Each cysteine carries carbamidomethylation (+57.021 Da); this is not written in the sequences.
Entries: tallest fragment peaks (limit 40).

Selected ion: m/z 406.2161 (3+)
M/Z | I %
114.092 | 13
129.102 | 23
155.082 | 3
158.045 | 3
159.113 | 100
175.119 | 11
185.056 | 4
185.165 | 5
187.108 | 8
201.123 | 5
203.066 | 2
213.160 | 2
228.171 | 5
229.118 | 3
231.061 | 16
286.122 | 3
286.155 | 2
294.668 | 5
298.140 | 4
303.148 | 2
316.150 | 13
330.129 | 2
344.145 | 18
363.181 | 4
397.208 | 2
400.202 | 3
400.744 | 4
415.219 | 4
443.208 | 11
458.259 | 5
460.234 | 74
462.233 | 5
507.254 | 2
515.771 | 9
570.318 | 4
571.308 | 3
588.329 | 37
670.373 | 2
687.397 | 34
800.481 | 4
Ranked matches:
1. SVN[+0.9840]DIVKPGMR, 0.99
Mods: deamidation on N3; Molecular formula: C51H89N15O17S; Share of listed intensity explained: 82%; Species: Homo sapiens; Neutral mass: 1215.626 Da
What each peak is: PG internal = 155.082, a2 = 159.113, y1 = 175.119, IV-CO internal = 185.165, b2 = 187.108, DI-CO internal = 201.123, N[+0.9840]D-CO internal = 203.066, IV internal = 213.160, VK internal = 228.171, DI internal = 229.118, N[+0.9840]D internal = 231.061, PGM internal = 286.122, y5-NH3++ = 286.155, y5++ = 294.668, VN[+0.9840]D internal = 330.129, N[+0.9840]DI internal = 344.145, y3 = 363.181, y7++ = 400.744, y4-NH3 = 443.208, y8++ = 458.259, y4 = 460.234, y9-NH3++ = 507.254, y9++ = 515.771, y5-NH3 = 571.308, y5 = 588.329, y6-NH3 = 670.373, y6 = 687.397, y7 = 800.481

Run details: The sample was obtained from Homo sapiens. Frag. method: HCD.